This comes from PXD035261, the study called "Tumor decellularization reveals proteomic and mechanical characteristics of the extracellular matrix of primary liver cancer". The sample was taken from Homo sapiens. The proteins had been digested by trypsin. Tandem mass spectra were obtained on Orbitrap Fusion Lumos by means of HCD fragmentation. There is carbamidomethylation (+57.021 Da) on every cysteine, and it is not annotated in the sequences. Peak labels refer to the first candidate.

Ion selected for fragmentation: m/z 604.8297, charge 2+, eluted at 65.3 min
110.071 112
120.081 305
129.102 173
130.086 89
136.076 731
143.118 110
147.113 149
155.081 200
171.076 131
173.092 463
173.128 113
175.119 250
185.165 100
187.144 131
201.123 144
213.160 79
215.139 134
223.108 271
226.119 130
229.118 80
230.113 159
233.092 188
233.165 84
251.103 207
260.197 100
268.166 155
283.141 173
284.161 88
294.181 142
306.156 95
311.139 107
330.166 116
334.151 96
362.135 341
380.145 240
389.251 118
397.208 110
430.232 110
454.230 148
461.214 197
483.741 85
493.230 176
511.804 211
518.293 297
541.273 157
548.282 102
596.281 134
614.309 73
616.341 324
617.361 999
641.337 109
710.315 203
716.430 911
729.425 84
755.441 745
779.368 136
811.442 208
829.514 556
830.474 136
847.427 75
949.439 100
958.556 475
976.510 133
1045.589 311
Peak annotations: 175.119 (y1), 389.251 (y3), 518.293 (y4), 617.361 (y5), 716.430 (y6), 829.514 (y7), 958.556 (y8), 1045.589 (y9), 251.103 (b2), 380.145 (b3), 493.230 (b4), 233.092 (b2-H2O), 362.135 (b3-H2O), 223.108 (a2), 185.165 (internal-LV-CO), 187.144 (internal-TI-CO), 201.123 (internal-VE-CO), 213.160 (internal-LV), 215.139 (internal-TI), 229.118 (internal-VE), 330.166 (internal-SQ[Deamidated]L), 136.076 (Y immonium)
Sequences that fit:
1. YSQ[Deamidated]LVVETIR (0.99)
Mods: deamidation on Q3
Monoisotopic mass: 1207.6449 Da
Share of listed intensity explained: 50%
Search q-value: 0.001
Protein: Histone H1.10 (H1-10, Q92522)
Location: 48-57
Organism: Homo sapiens
Precursor neutral mass: 1207.645 Da
Residues whose order the peaks leave open: T8-I9